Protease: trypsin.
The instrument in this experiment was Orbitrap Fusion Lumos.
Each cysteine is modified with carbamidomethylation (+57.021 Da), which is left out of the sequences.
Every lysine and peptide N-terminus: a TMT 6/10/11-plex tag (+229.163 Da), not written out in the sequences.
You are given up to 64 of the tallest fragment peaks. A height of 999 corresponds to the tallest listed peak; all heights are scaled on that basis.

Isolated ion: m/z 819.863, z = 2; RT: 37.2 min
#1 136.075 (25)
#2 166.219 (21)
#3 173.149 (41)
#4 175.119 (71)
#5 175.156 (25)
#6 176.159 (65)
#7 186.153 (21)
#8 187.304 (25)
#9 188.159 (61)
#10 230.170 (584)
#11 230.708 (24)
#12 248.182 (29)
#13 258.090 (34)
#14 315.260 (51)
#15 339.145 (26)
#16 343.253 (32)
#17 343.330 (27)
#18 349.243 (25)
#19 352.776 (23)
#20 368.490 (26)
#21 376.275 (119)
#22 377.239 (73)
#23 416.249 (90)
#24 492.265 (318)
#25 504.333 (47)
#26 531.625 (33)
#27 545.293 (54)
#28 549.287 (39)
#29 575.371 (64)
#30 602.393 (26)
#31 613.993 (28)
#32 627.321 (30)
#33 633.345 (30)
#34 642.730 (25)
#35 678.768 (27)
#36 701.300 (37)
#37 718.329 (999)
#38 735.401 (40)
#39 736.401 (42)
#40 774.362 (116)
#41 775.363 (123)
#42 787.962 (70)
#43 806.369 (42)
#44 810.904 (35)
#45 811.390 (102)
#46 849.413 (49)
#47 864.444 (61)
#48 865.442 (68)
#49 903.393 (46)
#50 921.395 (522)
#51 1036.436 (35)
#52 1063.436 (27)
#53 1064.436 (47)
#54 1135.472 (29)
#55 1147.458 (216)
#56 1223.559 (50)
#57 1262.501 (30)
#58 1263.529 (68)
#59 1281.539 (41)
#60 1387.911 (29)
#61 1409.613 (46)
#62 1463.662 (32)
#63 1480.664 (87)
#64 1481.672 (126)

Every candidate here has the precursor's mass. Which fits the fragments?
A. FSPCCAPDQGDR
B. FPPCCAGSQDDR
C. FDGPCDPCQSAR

Option C, FDGPCDPCQSAR.

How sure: 0.99
Fragment ions: 175.119 -> y1, 230.170 -> cleaved tag, 258.090 -> int(PC), 349.243 -> a1, 377.239 -> b1, 492.265 -> b2, 549.287 -> b3, 701.300 -> y6-NH3, 718.329 -> y6, 806.369 -> b5, 903.393 -> b6-H2O, 921.395 -> b6, 1147.458 -> y10